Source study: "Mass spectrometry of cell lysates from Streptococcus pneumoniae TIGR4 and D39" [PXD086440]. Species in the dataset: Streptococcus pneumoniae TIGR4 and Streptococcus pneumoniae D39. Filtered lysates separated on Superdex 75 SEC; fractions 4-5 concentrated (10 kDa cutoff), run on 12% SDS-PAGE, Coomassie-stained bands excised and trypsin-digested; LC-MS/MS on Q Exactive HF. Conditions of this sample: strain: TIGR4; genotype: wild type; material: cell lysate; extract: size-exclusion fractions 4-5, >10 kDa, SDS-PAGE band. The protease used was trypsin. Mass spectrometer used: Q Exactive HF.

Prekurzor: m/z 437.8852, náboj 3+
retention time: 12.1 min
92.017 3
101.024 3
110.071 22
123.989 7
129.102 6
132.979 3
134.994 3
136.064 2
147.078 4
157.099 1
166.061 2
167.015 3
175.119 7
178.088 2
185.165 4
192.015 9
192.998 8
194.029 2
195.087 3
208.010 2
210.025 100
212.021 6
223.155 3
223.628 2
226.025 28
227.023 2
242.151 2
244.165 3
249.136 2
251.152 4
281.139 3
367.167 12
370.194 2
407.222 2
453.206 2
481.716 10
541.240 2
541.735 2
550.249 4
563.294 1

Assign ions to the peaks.
ion	m/z
imm H	110.071
y1	175.119
a2	185.165
y3 2+	223.628
y4 2+	281.139
y9 3+	367.167
y7 2+	453.206
y8 2+	481.716
y9-H2O 2+	541.240
y9-NH3 2+	541.735
y9 2+	550.249

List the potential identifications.
IVHGSQEDRDR (prob. 0.99)